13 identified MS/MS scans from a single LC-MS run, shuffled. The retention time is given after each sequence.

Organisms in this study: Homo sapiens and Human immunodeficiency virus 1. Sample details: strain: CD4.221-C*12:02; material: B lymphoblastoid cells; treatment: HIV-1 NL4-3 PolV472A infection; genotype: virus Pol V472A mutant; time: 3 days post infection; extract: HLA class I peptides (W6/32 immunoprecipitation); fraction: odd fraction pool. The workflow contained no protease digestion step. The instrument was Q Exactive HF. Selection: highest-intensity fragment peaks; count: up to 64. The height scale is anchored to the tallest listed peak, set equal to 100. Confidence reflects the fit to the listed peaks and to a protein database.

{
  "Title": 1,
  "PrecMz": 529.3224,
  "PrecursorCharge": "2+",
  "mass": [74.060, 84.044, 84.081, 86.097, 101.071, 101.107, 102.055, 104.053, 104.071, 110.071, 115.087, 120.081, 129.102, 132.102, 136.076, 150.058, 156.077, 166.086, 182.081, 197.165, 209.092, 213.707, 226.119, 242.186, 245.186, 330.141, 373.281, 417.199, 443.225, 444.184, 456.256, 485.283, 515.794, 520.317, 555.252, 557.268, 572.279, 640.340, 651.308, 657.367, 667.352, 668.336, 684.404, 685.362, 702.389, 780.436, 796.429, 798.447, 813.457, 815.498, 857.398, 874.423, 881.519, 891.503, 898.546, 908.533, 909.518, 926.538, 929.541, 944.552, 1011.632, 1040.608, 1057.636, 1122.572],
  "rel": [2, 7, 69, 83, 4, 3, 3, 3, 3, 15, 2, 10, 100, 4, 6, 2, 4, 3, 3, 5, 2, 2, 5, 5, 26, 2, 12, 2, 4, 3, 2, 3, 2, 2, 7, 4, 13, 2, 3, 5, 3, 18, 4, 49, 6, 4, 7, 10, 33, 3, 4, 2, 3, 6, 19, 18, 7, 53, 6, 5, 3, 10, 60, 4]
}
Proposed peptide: KNSNQIKIL [0.99]
Ions assigned: imm. Q-NH3 at 84.044 | imm. K-NH3 at 84.081 | imm. L/I at 86.097 | imm. Q at 101.071 | a1 at 101.107 | y1 at 132.102 | b2-NH3 at 226.119 | int. IK at 242.186 | y2 at 245.186 | int. SNQ at 330.141 | y3 at 373.281 | int. SNQI at 443.225 | int. NSNQ at 444.184 | precursor-H2O^2 at 520.317 | b5-NH3 at 555.252 | b5 at 572.279 | a6 at 657.367 | b6-H2O at 667.352 | b6-NH3 at 668.336 | b6 at 685.362 | b7-NH3 at 796.429 | b7 at 813.457 | y7 at 815.498 | a8 at 898.546 | b8-H2O at 908.533 | b8-NH3 at 909.518 | b8 at 926.538 | y8 at 929.541 | precursor at 1057.636
Elution time: 35.8 minutes

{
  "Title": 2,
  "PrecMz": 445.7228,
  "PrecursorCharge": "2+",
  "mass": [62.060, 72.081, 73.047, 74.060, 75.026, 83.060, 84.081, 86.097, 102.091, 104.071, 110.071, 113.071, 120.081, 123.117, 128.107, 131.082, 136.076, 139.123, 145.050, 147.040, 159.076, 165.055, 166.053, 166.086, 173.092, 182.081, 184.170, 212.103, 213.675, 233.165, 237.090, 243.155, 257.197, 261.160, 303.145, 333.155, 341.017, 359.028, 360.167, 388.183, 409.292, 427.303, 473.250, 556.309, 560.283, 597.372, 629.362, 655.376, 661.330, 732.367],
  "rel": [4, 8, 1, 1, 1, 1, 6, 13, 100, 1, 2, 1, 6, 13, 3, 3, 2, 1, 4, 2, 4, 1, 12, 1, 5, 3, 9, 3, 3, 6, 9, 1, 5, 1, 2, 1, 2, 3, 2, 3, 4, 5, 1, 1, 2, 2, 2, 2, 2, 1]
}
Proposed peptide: ASATSLGHF [0.99]
Ions assigned: imm. T at 74.060 | imm. L/I at 86.097 | imm. H at 110.071 | imm. F at 120.081 | a2 at 131.082 | b2 at 159.076 | y1 at 166.086 | b3-H2O at 212.103 | y2 at 303.145 | y3 at 360.167 | y4 at 473.250 | y5 at 560.283 | y6 at 661.330 | y7 at 732.367
Elution time: 42.8 minutes

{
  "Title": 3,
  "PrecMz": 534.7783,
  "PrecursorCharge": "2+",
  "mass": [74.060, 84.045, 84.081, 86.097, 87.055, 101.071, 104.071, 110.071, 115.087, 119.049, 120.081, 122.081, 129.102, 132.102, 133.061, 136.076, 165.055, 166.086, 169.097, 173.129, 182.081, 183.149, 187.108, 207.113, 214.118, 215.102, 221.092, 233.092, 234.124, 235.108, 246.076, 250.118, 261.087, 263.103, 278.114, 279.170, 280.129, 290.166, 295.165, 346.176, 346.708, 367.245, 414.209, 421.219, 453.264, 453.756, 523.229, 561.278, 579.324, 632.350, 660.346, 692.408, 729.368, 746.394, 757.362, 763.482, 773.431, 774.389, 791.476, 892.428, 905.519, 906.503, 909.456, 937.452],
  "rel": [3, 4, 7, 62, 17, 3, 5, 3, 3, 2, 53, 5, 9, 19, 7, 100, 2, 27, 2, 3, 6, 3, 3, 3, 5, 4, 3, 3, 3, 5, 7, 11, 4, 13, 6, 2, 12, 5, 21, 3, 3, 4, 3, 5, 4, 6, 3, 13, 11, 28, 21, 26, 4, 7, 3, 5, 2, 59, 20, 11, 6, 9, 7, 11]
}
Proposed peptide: AARDFVNYL [0.99]
Ions assigned: imm. L/I at 86.097 | imm. N at 87.055 | a2 at 115.087 | imm. F at 120.081 | y1 at 132.102 | imm. Y at 136.076 | int. VN at 214.118 | int. DF-CO at 235.108 | int. NY-CO at 250.118 | int. DF at 263.103 | int. NY at 278.114 | y2 at 295.165 | b4 at 414.209 | b5 at 561.278 | a6 at 632.350 | b6 at 660.346 | a7 at 746.394 | b7-NH3 at 757.362 | b7 at 774.389 | a8 at 909.456 | b8 at 937.452
Elution time: 59.0 minutes

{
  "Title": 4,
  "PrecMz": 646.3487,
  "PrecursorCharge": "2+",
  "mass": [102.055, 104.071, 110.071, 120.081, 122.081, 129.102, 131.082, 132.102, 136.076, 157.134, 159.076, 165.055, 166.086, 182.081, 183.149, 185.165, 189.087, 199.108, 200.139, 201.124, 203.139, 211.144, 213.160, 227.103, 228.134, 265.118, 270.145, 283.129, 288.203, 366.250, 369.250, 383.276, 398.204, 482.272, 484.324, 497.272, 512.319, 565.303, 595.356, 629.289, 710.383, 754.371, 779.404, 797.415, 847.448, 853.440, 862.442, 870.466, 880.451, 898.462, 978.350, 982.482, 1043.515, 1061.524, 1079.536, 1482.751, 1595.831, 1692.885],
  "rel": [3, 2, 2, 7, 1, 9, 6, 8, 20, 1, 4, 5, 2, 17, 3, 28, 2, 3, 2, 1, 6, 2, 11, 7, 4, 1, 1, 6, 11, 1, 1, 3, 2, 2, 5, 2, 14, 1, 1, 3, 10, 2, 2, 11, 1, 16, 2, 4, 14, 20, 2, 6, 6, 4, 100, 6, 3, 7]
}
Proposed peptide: VIPEVRLDSTY [0.99]
Ions assigned: imm. E at 102.055 | imm. Y at 136.076 | y1 at 182.081 | int. IP-CO at 183.149 | a2 at 185.165 | int. ST at 189.087 | int. PE-CO at 199.108 | int. IP at 211.144 | b2 at 213.160 | int. PE at 227.103 | y2-H2O at 265.118 | y2 at 283.129 | int. PEVR at 482.272 | int. PEVRL at 595.356 | int. PEVRLD at 710.383 | y6 at 754.371 | y7 at 853.440 | y8 at 982.482 | y9-H2O at 1061.524 | y9 at 1079.536
Elution time: 58.0 minutes

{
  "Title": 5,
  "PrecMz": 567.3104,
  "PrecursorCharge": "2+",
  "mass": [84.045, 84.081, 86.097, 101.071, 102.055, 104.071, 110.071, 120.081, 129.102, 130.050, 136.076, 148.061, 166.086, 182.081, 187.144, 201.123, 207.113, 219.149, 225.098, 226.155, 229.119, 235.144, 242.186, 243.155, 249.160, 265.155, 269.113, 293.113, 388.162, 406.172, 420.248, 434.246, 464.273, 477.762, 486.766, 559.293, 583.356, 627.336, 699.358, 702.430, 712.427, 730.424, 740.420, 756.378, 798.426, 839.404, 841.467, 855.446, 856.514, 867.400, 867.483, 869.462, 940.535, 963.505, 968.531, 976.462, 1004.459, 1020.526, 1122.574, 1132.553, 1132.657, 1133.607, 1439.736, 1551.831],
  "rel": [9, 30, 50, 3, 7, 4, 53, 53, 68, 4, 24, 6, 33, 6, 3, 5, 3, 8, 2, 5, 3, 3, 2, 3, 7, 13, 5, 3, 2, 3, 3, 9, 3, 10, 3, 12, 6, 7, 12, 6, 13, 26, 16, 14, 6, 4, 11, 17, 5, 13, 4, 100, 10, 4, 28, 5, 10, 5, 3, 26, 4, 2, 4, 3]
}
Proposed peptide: IGHRYIEVF [0.99]
Ions assigned: imm. E-H2O at 84.045 | imm. L/I at 86.097 | imm. E at 102.055 | imm. H at 110.071 | imm. F at 120.081 | imm. Y at 136.076 | y1 at 166.086 | int. EV-CO at 201.123 | int. EV at 229.119 | y2 at 265.155 | b4 at 464.273 | b5 at 627.336 | a6 at 712.427 | b6 at 740.420 | a7 at 841.467 | b7 at 869.462 | a8 at 940.535 | y7 at 963.505 | b8 at 968.531 | y8 at 1020.526 | precursor at 1133.607
Likely interfering peptide: RAIELFHSY [z=2] - y1 at 182.081 | y2 at 269.113 | y3 at 406.172 | b5 at 583.356 | b6 at 730.424 | b7 at 867.483
Elution time: 47.1 minutes

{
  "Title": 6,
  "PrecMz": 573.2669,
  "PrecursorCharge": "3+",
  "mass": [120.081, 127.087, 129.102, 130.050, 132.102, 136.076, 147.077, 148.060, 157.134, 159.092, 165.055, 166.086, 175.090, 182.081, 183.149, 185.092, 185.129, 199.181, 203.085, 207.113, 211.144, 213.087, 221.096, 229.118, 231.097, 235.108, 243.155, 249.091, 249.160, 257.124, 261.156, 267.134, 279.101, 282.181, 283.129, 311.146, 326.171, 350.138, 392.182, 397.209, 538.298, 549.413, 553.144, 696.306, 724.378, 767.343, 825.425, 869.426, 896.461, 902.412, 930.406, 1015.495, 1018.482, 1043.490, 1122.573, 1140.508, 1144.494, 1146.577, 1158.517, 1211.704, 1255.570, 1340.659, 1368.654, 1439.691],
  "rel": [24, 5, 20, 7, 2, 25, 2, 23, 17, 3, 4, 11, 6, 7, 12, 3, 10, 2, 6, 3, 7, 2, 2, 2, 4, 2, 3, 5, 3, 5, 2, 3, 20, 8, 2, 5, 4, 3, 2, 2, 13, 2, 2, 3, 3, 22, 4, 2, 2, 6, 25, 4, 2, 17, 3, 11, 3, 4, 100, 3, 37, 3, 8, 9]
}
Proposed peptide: RHGSEEAYIDPIAME [0.99]
Ions assigned: y1-H2O at 130.050 | imm. Y at 136.076 | y1 at 148.060 | int. IA-CO at 157.134 | int. AM-CO at 175.090 | int. PI-CO at 183.149 | int. DP-CO at 185.092 | int. IA at 185.129 | int. AM at 203.085 | int. AY-CO at 207.113 | int. PI at 211.144 | int. DP at 213.087 | int. ID at 229.118 | int. AY at 235.108 | y2 at 279.101 | int. PIA at 282.181 | int. IDP at 326.171 | y3 at 350.138 | int. YID at 392.182 | int. DPIA at 397.209 | b6 at 696.306 | b7 at 767.343 | a8 at 902.412 | b8 at 930.406 | a9 at 1015.495 | b9 at 1043.490 | b10-H2O at 1140.508 | b10 at 1158.517 | b11 at 1255.570 | a12 at 1340.659 | b12 at 1368.654 | b13 at 1439.691
Elution time: 52.7 minutes

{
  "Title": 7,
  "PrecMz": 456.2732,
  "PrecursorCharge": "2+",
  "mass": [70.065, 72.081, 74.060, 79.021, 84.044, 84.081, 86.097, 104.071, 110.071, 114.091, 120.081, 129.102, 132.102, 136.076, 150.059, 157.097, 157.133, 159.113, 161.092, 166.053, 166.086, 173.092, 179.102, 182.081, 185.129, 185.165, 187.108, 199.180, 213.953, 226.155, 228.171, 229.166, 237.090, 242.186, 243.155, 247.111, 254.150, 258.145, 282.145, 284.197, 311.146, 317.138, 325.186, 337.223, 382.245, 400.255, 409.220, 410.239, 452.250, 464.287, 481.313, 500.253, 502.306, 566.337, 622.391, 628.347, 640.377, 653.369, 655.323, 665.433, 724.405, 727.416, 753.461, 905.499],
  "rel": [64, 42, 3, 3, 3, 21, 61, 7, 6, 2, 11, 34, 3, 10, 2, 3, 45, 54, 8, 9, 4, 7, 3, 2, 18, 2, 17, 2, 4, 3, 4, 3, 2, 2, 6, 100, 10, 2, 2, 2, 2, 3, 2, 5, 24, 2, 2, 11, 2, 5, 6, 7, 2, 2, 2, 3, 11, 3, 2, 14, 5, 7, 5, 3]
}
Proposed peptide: AIVKPGVPM [0.99]
Ions assigned: imm. P at 70.065 | imm. V at 72.081 | imm. K-NH3 at 84.081 | imm. L/I at 86.097 | int. GV-CO at 129.102 | y1 at 150.059 | int. GV at 157.097 | a2 at 157.133 | b2 at 185.129 | int. KP at 226.155 | int. VK at 228.171 | y2 at 247.111 | int. PGV at 254.150 | b3 at 284.197 | int. VKPG at 382.245 | y5 at 500.253 | y6 at 628.347 | b7 at 665.433 | y7 at 727.416
Elution time: 45.3 minutes

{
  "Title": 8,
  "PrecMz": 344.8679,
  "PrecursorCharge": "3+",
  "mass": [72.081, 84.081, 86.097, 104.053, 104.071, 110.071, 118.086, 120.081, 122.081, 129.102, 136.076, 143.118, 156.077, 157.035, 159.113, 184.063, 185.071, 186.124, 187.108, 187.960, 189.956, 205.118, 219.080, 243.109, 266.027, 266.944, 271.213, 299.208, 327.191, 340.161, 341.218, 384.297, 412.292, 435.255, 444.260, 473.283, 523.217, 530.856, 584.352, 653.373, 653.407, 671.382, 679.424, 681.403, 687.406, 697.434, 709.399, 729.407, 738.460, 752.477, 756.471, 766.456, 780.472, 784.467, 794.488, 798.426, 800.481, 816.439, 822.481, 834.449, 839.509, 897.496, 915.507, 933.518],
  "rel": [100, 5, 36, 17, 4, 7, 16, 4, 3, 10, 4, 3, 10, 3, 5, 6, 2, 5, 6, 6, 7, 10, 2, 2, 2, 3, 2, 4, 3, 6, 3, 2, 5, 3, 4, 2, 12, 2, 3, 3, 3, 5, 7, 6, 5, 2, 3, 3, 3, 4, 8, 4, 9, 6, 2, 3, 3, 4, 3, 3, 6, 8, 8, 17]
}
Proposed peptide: VAREKIMSV [0.99]
Ions assigned: imm. V at 72.081 | imm. K-NH3 at 84.081 | imm. L/I at 86.097 | imm. M at 104.053 | y1 at 118.086 | a2 at 143.118 | y2-H2O at 187.108 | y2 at 205.118 | int. MS at 219.080 | b5 at 584.352 | b6-H2O at 679.424 | b6 at 697.434 | b8-H2O at 897.496 | b8 at 915.507 | y8 at 933.518
Elution time: 34.5 minutes

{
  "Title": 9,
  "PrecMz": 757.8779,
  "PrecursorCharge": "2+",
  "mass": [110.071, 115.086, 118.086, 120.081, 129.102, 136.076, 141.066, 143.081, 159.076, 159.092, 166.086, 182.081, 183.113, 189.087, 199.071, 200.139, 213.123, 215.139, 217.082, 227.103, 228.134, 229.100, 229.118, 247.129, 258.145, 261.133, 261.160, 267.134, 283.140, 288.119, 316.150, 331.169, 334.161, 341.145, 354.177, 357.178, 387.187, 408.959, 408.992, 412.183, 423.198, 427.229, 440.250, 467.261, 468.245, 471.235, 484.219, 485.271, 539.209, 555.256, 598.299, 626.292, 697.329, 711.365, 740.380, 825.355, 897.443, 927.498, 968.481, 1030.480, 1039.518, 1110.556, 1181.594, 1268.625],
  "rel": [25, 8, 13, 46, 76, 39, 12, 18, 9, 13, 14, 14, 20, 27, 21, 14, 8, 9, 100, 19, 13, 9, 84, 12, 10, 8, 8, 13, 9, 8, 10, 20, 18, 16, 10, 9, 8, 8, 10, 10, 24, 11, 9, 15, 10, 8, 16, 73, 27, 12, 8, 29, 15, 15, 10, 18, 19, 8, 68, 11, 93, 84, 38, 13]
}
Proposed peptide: KNLEPEWAAAASEV [0.99]
Ions assigned: int. AA-CO at 115.086 | y1 at 118.086 | int. AS-H2O at 141.066 | int. AA at 143.081 | int. AS at 159.076 | imm. W at 159.092 | int. SE-CO at 189.087 | int. SE-H2O at 199.071 | int. NL-CO at 200.139 | int. SE at 217.082 | int. EP at 227.103 | int. NL at 228.134 | y2-H2O at 229.118 | y2 at 247.129 | int. ASE at 288.119 | y3-H2O at 316.150 | y3 at 334.161 | int. NLE at 357.178 | y4-H2O at 387.187 | b4-H2O at 467.261 | b4-NH3 at 468.245 | int. PEWA at 484.219 | b4 at 485.271 | int. PEWAA at 555.256 | int. PEWAAA at 626.292 | b6 at 711.365 | b7 at 897.443 | b8 at 968.481 | y10 at 1030.480 | b9 at 1039.518 | b10 at 1110.556 | b11 at 1181.594 | b12 at 1268.625
Elution time: 60.2 minutes

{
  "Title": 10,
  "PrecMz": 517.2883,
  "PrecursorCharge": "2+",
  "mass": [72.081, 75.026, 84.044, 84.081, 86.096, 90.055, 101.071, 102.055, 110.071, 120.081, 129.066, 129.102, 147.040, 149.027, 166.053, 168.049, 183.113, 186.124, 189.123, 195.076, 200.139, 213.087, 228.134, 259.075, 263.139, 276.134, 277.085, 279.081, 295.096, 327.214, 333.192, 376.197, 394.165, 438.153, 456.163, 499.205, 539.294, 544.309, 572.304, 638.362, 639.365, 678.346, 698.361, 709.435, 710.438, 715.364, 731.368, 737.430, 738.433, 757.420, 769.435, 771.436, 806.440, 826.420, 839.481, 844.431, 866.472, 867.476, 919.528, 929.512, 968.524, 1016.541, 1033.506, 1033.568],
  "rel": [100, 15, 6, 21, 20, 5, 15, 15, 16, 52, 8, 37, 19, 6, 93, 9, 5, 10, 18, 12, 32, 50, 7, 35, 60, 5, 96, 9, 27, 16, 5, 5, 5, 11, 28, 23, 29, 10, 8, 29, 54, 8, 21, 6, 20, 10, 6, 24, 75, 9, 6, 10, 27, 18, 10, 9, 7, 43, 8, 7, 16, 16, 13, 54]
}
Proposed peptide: NLKDKTAPF [0.95]
Ions assigned: imm. K-NH3 at 84.081 | imm. L/I at 86.096 | imm. F at 120.081 | a2 at 200.139 | b2 at 228.134 | y2 at 263.139 | y6 at 678.346 | b7 at 771.436 | y7 at 806.440 | y8 at 919.528 | precursor at 1033.568
Likely interfering peptide: VARPDVVEM(ox) [z=2] - y1 at 166.053 | y2 at 295.096 | b3 at 327.214 | y3 at 394.165 | b5 at 539.294 | b6 at 638.362 | b7 at 737.430 | b8 at 866.472
Elution time: 35.5 minutes

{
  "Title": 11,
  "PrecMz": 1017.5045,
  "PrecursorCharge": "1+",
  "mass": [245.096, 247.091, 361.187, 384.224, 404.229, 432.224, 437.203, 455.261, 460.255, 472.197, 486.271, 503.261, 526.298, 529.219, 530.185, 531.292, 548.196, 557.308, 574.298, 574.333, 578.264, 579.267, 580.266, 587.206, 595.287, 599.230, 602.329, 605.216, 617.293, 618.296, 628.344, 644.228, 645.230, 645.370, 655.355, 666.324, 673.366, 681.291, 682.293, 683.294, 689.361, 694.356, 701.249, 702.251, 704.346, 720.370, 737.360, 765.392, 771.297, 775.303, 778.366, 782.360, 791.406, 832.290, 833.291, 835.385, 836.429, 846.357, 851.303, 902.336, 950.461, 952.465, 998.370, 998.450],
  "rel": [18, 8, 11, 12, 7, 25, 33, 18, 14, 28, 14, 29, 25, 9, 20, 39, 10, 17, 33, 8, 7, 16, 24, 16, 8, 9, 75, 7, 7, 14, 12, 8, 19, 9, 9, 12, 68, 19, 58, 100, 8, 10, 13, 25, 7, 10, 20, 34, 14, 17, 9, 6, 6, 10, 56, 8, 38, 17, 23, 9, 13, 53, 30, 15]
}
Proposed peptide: FAAVAAAAYY [0.98]
Ions assigned: b5 at 460.255 | b6 at 531.292 | a7 at 574.333 | b7 at 602.329 | a8 at 645.370 | b8-H2O at 655.355 | b8 at 673.366 | b9 at 836.429
Elution time: 65.3 minutes

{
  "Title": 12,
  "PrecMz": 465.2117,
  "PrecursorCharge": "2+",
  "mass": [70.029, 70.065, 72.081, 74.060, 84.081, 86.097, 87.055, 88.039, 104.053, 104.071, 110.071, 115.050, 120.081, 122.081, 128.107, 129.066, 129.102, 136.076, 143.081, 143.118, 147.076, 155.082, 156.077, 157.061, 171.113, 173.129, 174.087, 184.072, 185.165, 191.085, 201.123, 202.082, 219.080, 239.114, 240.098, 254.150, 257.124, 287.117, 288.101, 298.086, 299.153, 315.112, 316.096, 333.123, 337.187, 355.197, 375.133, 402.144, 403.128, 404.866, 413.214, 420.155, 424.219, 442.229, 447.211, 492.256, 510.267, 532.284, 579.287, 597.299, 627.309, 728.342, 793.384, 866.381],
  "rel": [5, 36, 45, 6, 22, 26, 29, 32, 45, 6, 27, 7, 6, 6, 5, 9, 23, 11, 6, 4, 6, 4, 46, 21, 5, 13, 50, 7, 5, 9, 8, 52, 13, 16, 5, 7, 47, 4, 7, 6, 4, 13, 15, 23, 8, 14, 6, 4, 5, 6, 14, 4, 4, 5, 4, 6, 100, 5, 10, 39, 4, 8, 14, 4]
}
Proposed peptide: NSMSPGVTH [0.99]
Ions assigned: imm. P at 70.065 | imm. V at 72.081 | imm. T at 74.060 | a1 at 87.055 | imm. M at 104.053 | imm. H at 110.071 | int. PG at 155.082 | y1 at 156.077 | int. VT-CO at 173.129 | a2 at 174.087 | b2-H2O at 184.072 | int. SM-CO at 191.085 | int. VT at 201.123 | b2 at 202.082 | int. SM at 219.080 | y2-H2O at 239.114 | int. PGV at 254.150 | y2 at 257.124 | y6^2 at 299.153 | b3-H2O at 315.112 | b3-NH3 at 316.096 | b3 at 333.123 | int. PGVT at 355.197 | b4-H2O at 402.144 | b4-NH3 at 403.128 | y4 at 413.214 | b4 at 420.155 | y5-H2O at 492.256 | y5 at 510.267 | y6-H2O at 579.287 | y6 at 597.299 | y7 at 728.342
Elution time: 30.0 minutes

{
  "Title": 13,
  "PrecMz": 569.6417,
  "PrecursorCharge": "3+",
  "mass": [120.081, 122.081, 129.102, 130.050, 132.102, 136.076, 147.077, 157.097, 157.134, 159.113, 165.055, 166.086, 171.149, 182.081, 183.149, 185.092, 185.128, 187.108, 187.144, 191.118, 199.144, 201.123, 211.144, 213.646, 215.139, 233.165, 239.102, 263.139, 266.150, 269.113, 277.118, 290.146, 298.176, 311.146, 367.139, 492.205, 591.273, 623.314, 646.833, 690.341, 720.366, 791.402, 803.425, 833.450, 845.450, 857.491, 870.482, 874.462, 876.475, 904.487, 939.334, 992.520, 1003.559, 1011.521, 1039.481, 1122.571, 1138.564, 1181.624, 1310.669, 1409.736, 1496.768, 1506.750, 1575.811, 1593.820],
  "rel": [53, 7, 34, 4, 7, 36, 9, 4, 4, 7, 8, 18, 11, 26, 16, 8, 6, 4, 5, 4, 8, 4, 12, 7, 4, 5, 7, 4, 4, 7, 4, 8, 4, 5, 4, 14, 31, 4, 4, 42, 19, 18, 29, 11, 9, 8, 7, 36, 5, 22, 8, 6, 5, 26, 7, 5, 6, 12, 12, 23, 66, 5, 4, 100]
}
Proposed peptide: LPSVEGLHAIVVSDRD [0.99]
Ions assigned: int. PS-CO at 157.097 | int. AI-CO at 157.134 | int. SV-CO at 159.113 | int. VV-CO at 171.149 | a2 at 183.149 | int. PS at 185.092 | int. AI at 185.128 | int. SV at 187.108 | int. VV at 199.144 | b2 at 211.144 | y2 at 290.146 | b3 at 298.176 | y4 at 492.205 | y5 at 591.273 | y12-H2O^2 at 646.833 | y6 at 690.341 | y7 at 803.425 | b8 at 833.450 | y8 at 874.462 | b9 at 904.487 | y9 at 1011.521 | y11 at 1181.624 | y12 at 1310.669 | y13 at 1409.736 | y14 at 1496.768 | y15-H2O at 1575.811 | y15 at 1593.820
Elution time: 58.0 minutes